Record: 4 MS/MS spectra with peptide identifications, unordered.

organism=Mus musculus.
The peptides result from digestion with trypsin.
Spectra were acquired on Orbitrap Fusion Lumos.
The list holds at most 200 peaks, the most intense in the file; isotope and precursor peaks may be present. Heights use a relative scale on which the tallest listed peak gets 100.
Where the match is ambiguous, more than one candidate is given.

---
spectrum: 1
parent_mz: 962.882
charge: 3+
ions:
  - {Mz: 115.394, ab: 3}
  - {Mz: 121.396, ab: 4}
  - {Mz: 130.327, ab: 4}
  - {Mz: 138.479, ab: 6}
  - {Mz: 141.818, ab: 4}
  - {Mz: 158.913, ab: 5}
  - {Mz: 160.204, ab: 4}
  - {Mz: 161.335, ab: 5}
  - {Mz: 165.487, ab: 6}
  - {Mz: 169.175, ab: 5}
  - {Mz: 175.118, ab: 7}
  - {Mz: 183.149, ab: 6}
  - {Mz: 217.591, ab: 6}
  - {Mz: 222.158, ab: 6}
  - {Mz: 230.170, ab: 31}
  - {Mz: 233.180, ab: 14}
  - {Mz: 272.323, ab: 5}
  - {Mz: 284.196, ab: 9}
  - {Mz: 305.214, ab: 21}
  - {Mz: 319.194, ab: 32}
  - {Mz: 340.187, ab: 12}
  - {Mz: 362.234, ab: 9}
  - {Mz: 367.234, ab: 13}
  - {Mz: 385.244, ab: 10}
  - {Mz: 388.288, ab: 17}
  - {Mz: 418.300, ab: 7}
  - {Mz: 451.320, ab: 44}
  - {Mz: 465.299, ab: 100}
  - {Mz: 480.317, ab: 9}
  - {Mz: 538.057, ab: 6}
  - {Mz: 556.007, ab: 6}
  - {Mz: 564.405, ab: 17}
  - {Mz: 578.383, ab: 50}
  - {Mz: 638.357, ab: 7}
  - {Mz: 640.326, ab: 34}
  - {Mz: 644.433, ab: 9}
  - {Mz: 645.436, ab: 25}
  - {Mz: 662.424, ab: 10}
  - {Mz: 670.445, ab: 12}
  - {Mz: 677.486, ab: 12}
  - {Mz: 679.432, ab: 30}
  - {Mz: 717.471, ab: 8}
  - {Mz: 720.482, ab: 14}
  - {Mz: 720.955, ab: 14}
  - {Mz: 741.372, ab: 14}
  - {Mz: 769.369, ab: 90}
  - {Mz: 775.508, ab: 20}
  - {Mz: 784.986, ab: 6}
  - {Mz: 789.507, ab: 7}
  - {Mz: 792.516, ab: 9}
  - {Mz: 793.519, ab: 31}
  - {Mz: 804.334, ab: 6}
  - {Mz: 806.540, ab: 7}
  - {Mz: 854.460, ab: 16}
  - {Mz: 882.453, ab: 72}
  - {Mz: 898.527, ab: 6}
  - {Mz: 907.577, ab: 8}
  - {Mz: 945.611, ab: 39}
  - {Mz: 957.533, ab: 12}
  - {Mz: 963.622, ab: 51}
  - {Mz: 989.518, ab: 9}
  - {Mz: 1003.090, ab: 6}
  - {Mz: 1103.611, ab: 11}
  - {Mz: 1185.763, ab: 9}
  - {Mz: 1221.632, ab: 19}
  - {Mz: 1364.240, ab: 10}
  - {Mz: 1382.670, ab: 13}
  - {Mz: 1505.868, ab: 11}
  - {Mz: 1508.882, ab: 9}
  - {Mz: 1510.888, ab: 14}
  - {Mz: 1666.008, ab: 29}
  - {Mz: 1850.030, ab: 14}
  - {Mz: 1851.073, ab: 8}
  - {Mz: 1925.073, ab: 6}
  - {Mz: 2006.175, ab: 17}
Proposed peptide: [TMTpro]-GYDEIPLEPNDK[TMTpro]TEILK[TMTpro] [near certain, 99%]
Calculated monoisotopic mass: 2885.6208 Da
Intensity explained: 36%
Taxon: Mus musculus
Order not shown by the fragments: Y2-D3, P6-E8, N10-D11
Labelled peaks: 451.320 = y1+ +K[TMTpro], 564.405 = y2+ +L, 677.486 = y3+ +I, 806.540 = y4+ +E, 907.577 = y5+ +T, 670.445 = y6++ +K[TMTpro], 784.986 = y8++ +ND, 1666.008 = y9+ +P, 1003.090 = y12++ +PLE, 362.234 = b1+ +[TMTpro]-G, 640.326 = b3+ +YD, 769.369 = b4+ +E, 882.453 = b5+ +I, 1221.632 = b8+ +PLE, 789.507 = y4-NH3+, 741.372 = a4+, 854.460 = a5+, 340.187 = internal EIP, 989.518 = internal PNDK[TMTpro]TE, 305.214 = whole tag

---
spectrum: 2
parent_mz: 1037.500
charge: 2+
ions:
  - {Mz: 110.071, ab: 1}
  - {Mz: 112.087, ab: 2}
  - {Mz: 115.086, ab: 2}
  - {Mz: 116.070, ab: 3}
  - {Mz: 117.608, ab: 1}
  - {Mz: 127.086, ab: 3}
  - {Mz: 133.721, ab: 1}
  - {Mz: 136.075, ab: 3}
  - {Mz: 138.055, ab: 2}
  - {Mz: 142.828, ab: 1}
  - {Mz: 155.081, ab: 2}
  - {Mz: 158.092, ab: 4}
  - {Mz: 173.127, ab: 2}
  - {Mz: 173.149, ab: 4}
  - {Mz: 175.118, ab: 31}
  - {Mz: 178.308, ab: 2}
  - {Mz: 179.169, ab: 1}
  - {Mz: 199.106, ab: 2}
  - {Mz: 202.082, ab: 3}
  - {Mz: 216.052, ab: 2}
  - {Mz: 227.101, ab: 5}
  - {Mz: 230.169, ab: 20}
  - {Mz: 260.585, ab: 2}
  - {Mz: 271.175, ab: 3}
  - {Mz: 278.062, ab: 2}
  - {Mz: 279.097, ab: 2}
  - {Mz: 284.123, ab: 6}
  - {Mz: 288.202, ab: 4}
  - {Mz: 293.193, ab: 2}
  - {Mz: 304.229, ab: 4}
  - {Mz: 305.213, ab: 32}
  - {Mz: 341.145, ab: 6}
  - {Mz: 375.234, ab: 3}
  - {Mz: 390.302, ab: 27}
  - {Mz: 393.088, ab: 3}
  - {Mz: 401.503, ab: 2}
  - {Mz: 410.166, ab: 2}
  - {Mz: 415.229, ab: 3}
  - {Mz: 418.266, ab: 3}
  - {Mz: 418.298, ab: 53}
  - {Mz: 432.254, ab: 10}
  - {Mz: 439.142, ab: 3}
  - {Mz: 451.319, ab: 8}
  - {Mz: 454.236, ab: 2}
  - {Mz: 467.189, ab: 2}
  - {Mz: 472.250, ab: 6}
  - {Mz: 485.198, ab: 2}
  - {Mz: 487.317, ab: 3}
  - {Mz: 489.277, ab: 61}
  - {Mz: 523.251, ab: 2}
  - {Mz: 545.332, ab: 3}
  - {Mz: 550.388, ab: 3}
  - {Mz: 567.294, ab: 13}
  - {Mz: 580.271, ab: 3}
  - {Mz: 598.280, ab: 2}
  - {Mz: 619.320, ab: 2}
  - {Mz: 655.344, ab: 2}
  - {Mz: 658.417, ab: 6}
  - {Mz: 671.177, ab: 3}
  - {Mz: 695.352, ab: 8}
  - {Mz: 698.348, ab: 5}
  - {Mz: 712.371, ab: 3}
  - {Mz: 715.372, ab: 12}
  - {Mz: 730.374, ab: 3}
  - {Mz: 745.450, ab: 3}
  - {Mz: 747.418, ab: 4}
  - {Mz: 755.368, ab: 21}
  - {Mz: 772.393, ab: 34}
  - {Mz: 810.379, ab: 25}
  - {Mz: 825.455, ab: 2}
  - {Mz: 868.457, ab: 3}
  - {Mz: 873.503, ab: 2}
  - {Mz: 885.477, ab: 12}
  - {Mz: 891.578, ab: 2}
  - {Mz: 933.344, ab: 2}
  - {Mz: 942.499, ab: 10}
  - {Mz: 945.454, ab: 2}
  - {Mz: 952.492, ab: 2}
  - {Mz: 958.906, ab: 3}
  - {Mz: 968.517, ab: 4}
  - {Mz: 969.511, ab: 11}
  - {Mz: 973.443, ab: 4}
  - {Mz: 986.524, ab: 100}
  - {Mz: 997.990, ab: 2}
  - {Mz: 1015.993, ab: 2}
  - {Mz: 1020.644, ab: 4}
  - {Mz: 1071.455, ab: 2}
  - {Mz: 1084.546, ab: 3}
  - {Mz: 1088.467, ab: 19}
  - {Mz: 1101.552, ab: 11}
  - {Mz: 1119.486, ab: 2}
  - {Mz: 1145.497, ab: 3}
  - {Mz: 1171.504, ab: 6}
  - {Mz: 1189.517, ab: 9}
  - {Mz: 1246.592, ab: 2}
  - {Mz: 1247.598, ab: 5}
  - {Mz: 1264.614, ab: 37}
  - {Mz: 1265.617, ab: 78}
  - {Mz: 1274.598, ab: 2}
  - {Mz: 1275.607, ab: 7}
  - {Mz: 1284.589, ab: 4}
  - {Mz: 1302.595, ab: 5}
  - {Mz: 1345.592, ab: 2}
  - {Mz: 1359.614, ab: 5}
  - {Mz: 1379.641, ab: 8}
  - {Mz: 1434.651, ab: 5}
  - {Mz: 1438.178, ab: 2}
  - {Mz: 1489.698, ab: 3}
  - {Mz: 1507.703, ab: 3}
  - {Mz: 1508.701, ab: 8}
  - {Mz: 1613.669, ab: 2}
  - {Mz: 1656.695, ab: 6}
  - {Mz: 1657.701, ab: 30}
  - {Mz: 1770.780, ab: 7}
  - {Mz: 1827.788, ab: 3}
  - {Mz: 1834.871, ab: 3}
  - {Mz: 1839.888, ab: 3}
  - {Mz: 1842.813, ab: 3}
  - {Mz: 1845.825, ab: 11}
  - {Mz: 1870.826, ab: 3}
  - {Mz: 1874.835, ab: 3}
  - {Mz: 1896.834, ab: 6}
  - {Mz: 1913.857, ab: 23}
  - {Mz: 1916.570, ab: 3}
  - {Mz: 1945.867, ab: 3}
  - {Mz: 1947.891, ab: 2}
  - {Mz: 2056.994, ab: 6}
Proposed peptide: [+304.2071]-LC[+45.9877]QDYDTIGPEGGSLR [very likely, 90%]
Taxon: Mus musculus
Labelled peaks: 175.118 = y1+ +R, 288.202 = y2+ +L, 375.234 = y3+ +S, 432.254 = y4+ +G, 489.277 = y5+ +G, 715.372 = y7+ +PE, 772.393 = y8+ +G, 885.477 = y9+ +I, 986.524 = y10+ +T, 1101.552 = y11+ +D, 1264.614 = y12+ +Y, 1379.641 = y13+ +D, 1507.703 = y14+ +Q, 1656.695 = y15+ +C[+45.9877], 418.298 = b1+ +[+304.2071]-L, 567.294 = b2+ +C[+45.9877], 695.352 = b3+ +Q, 810.379 = b4+ +D, 973.443 = b5+ +Y, 1088.467 = b6+ +D, 1189.517 = b7+ +T, 1302.595 = b8+ +I, 1359.614 = b9+ +G, 158.092 = y1-NH3+, 271.175 = y2-NH3+, 415.229 = y4-NH3+, 472.250 = y5-NH3+, 698.348 = y7-NH3+, 755.368 = y8-NH3+, 868.457 = y9-NH3+, 968.517 = y10-H2O+, 1246.592 = y12-H2O+, 1247.598 = y12-NH3+, 1489.698 = y14-H2O+, 1171.504 = b7-H2O+, 1284.589 = b8-H2O+, 390.302 = a1+, 1274.598 = a8+, 127.086 = internal GP-CO, 155.081 = internal GP, 199.106 = internal PE-CO, 202.082 = internal GGS, 227.101 = internal PE, 278.062 = internal C[+45.9877]Q, 279.097 = internal DY, 284.123 = internal GPE, 341.145 = internal GPEG, 393.088 = internal C[+45.9877]QD, 112.087 = imm R-NH3, 136.075 = imm Y, 305.213 = whole tag

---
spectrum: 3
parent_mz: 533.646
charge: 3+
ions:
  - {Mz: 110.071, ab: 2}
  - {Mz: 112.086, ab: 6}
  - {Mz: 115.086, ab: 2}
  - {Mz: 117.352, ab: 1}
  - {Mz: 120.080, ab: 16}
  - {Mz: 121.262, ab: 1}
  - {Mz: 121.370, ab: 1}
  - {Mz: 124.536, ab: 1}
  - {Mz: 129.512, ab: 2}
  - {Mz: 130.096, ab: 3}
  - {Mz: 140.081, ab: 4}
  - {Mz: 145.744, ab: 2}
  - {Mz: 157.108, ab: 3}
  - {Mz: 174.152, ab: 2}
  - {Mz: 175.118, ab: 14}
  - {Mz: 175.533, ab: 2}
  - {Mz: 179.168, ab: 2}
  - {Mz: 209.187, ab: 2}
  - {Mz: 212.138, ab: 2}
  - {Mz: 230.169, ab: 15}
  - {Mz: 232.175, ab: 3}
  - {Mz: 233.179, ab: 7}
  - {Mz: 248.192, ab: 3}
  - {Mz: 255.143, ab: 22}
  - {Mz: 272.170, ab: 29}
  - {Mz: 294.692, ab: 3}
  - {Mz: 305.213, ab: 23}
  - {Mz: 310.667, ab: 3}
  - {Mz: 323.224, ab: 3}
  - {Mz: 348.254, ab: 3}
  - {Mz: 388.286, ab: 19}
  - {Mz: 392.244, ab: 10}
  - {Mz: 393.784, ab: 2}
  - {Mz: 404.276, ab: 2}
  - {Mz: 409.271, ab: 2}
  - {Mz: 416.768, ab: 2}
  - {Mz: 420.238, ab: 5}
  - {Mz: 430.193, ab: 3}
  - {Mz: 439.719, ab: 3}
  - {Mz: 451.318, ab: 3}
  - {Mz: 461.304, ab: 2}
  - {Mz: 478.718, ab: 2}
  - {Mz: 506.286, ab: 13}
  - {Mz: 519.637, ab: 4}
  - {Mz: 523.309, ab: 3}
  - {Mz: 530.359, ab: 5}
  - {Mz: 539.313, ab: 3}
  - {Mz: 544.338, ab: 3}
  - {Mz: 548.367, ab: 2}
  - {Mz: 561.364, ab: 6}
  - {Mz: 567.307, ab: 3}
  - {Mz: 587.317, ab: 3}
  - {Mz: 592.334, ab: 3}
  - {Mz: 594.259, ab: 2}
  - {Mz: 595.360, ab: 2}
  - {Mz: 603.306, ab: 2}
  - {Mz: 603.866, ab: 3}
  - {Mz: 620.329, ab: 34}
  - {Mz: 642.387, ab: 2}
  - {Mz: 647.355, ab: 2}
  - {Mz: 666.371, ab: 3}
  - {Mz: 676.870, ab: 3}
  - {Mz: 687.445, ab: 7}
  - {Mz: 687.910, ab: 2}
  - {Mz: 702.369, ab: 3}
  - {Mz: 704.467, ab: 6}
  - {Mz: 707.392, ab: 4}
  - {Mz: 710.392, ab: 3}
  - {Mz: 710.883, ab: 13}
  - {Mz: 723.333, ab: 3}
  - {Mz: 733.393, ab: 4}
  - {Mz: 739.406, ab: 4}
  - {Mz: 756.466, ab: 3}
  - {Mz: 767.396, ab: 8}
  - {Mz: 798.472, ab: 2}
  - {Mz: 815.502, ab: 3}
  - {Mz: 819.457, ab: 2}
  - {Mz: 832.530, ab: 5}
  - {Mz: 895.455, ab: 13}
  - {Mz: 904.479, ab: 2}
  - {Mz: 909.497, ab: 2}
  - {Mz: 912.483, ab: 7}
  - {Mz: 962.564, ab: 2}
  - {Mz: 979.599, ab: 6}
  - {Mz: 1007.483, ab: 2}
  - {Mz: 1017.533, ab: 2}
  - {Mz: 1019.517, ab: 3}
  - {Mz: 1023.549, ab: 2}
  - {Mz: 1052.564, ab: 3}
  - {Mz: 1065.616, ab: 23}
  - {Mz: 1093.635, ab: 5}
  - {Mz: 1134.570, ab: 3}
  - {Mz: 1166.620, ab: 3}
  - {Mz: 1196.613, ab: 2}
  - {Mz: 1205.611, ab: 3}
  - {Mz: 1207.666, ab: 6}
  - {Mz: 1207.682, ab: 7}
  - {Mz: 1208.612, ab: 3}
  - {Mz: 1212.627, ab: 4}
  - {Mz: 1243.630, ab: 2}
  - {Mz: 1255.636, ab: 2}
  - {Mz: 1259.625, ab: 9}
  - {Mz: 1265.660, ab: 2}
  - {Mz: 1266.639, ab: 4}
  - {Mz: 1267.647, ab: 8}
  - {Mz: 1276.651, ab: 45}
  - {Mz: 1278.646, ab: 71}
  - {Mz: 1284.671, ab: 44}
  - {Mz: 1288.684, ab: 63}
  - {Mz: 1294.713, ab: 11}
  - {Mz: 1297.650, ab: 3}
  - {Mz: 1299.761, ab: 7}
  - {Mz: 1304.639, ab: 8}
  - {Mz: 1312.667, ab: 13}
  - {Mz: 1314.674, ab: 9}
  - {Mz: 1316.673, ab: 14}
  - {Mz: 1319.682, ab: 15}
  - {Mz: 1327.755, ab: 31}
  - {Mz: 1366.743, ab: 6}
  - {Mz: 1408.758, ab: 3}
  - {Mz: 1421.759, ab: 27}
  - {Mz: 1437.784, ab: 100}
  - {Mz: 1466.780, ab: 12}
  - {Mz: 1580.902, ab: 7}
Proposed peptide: [TMTpro]-SNNFQK[TMTpro]PR [near certain, 99%]
Calculated monoisotopic mass: 1597.9186 Da
Intensity explained: 27%
Order not shown by the fragments: none
Labelled peaks: 175.118 = y1+ +R, 272.170 = y2+ +P, 704.467 = y3+ +K[TMTpro], 832.530 = y4+ +Q, 416.768 = y4++, 979.599 = y5+ +F, 1093.635 = y6+ +N, 1207.682 = y7+ +N, 392.244 = b1+ +[TMTpro]-S, 506.286 = b2+ +N, 620.329 = b3+ +N, 767.396 = b4+ +F, 895.455 = b5+ +Q, 1327.755 = b6+ +K[TMTpro], 157.108 = y1-H2O+, 255.143 = y2-NH3+, 687.445 = y3-NH3+, 815.502 = y4-NH3+, 962.564 = y5-NH3+, 603.306 = b3-NH3+, 592.334 = a3+, 739.406 = a4+, 1299.761 = a6+, 112.086 = imm R-NH3, 120.080 = imm F, 305.213 = whole tag

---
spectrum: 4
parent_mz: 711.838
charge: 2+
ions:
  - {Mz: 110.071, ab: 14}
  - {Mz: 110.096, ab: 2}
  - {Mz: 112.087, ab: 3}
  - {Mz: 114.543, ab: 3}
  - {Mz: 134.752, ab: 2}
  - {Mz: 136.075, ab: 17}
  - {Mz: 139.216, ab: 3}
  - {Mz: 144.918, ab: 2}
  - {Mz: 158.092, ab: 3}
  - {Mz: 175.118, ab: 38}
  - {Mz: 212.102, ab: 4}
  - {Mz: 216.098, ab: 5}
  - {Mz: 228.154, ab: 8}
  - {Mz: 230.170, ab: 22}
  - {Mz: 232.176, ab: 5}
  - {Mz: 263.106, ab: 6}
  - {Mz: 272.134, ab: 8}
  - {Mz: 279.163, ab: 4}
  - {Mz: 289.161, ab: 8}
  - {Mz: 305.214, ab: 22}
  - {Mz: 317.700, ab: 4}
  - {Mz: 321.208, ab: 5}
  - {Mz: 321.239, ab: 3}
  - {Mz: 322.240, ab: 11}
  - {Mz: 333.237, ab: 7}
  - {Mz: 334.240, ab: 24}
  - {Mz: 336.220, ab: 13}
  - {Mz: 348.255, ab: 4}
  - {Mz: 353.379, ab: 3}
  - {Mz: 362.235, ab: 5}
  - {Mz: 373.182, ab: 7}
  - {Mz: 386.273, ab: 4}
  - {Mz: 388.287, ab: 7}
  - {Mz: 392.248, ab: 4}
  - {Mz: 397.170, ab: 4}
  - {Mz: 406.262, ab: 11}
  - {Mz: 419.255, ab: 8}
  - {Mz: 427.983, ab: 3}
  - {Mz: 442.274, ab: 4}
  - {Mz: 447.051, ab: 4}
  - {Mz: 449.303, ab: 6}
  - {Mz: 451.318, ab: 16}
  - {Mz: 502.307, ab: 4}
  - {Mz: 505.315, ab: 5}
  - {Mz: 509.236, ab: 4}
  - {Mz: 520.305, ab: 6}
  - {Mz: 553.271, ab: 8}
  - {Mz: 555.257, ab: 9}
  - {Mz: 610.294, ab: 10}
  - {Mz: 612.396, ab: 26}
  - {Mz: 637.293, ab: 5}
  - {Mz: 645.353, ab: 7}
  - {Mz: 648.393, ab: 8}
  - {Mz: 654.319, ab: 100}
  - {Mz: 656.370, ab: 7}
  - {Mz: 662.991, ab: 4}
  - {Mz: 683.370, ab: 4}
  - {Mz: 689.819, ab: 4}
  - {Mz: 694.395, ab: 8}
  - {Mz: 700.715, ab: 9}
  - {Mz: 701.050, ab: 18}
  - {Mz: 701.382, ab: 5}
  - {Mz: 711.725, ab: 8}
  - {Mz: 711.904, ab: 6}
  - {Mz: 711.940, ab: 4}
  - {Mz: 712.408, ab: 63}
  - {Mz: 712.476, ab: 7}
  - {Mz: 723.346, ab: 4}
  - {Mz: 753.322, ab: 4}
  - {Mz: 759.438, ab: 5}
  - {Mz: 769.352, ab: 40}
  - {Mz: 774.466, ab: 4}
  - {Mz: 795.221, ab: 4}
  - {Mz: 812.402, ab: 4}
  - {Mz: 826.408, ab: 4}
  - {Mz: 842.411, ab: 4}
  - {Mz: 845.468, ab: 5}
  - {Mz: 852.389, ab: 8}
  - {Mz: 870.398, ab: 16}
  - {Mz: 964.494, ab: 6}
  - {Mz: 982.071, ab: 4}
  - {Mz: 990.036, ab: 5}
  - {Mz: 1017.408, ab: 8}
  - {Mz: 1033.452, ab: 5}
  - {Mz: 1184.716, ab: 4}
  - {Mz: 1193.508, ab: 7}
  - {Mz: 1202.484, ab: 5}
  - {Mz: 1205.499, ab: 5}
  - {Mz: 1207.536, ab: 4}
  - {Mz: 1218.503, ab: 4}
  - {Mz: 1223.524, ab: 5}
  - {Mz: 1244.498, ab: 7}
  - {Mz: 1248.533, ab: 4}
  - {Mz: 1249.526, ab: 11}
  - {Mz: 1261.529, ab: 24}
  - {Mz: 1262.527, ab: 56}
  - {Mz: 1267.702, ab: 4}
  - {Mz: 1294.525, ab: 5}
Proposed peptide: [+304.2071]-TC[+45.9877]VDTYTNR [very likely, 90%]
Taxon: Mus musculus
Labelled peaks: 175.118 = y1+ +R, 289.161 = y2+ +N, 553.271 = y4+ +YT, 1017.408 = y8+, 406.262 = b1+ +[+304.2071]-T, 555.257 = b2+ +C[+45.9877], 654.319 = b3+ +V, 769.352 = b4+ +D, 870.398 = b5+ +T, 1033.452 = b6+ +Y, 158.092 = y1-NH3+, 272.134 = y2-NH3+, 373.182 = y3-NH3+, 637.293 = y5-NH3+, 852.389 = b5-H2O+, 112.087 = imm R-NH3, 136.075 = imm Y, 305.214 = whole tag